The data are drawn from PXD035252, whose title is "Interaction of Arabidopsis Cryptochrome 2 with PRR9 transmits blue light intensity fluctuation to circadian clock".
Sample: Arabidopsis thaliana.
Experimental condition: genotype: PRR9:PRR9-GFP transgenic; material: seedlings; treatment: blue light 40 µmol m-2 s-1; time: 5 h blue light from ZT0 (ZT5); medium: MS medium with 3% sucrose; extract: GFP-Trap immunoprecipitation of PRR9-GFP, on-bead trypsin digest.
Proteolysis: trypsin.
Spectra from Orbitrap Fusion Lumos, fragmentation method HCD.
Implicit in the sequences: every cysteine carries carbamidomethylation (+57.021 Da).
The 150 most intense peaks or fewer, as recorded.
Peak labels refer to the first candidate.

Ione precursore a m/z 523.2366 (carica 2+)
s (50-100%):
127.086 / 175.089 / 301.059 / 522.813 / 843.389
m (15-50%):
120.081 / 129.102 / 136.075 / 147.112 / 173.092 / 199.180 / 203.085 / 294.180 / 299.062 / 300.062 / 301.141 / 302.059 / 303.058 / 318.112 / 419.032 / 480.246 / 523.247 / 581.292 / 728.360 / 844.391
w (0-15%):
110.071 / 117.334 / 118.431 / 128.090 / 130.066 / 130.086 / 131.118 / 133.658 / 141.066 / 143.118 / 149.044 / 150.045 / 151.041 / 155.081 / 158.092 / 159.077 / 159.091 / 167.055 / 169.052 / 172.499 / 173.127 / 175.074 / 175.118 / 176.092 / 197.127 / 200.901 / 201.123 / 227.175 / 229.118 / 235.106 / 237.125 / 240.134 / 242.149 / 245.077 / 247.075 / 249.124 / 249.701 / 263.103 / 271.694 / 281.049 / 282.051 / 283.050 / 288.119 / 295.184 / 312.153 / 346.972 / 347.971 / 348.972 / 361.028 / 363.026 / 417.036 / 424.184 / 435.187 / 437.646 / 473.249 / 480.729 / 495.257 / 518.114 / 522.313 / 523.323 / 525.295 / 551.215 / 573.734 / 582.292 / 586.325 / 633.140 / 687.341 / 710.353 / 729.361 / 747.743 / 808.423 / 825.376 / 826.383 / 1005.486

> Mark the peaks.
147.11 is y1 +K | 294.18 is y2 +F | 480.25 is y4 +GE | 581.29 is y5 +T | 728.36 is y6 +F | 843.39 is y7 +D | 203.09 is b2 +AM | 318.11 is b3 +D | 129.10 is y1-H2O | 130.09 is y1-NH3 | 710.35 is y6-H2O | 825.38 is y7-H2O | 175.09 is a2 | 288.12 is internal TGE | 435.19 is internal FTGE | 120.08 is imm F | 176.09 is a2 iso1 | 295.18 is y2 iso1 | 582.29 is y5 iso1 | 729.36 is y6 iso1 | 826.38 is y7-H2O iso1 | 844.39 is y7 iso1

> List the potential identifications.
AMDFTGEFK
P(correct): 99%
Alternatives: nothing close